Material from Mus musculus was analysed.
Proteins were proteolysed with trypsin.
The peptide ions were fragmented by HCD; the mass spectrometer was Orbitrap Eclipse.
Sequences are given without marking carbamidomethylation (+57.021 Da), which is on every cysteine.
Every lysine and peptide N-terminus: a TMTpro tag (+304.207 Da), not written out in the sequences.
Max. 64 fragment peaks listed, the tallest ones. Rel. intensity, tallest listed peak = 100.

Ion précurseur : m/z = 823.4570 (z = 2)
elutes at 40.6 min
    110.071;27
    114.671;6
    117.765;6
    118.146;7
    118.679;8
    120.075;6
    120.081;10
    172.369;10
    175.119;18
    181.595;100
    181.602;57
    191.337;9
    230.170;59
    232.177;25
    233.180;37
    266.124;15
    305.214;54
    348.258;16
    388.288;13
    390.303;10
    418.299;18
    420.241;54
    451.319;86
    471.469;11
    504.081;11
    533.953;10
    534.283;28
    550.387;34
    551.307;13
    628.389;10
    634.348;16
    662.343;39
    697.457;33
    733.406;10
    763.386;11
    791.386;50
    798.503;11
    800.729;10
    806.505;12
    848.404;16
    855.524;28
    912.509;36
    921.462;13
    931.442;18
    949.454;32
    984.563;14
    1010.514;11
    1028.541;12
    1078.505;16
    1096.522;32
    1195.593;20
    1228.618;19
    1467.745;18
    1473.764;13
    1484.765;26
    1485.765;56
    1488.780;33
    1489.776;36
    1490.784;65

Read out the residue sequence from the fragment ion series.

In neutral form, the 2+ precursor at m/z 823.4570 has a mass of 1644.899 Da.

The y series goes from the C-terminus, and its starting value is water plus a proton (19.018):
y1 451.319: +432.301 = K(+304.21)
y2 550.387: +99.068 = V
y3 697.457: +147.070 = F
y4 798.503: +101.046 = T
y5 855.524: +57.021 = G
y6 984.563: +129.039 = E
Final y -> MH+: 661.34 = an open gap

b-ion series, N-terminus onward, starting at 1.007 (a proton):
b1 420.241: +419.234 = D with the terminal +304.21
b2 534.283: +114.042 = N
b3 662.343: +128.060 = Q
b4 791.386: +129.043 = E
b5 848.404: +57.018 = G
b6 949.454: +101.050 = T
b7 1096.522: +147.068 = F
b8 1195.593: +99.071 = V
From: last b ion; to: whole peptide (MH+ - H2O); difference: 432.30 = K(+304.21)

The match is the peptide DNQEGTFVK. Its calculated mass is 1644.897 Da.

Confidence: 99%
Peak assignments:
| m/z | ion |
|---|---|
| 451.319 | y1 |
| 420.241 | b1 |
| 305.214 | cleaved tag |
| 791.386 | b4 |
| 662.343 | b3 |
| 550.387 | y2 |
| 697.457 | y3 |
| 949.454 | b6 |
| 1096.522 | b7 |
| 534.283 | b2 |
| 855.524 | y5 |
| 1195.593 | b8 |
| 931.442 | b6-H2O |
| 634.348 | a3 |
| 848.404 | b5 |
| 1078.505 | b7-H2O |
| 984.563 | y6 |
| 921.462 | a6 |
| 763.386 | a4 |
| 798.503 | y4 |
| 120.081 | imm. F |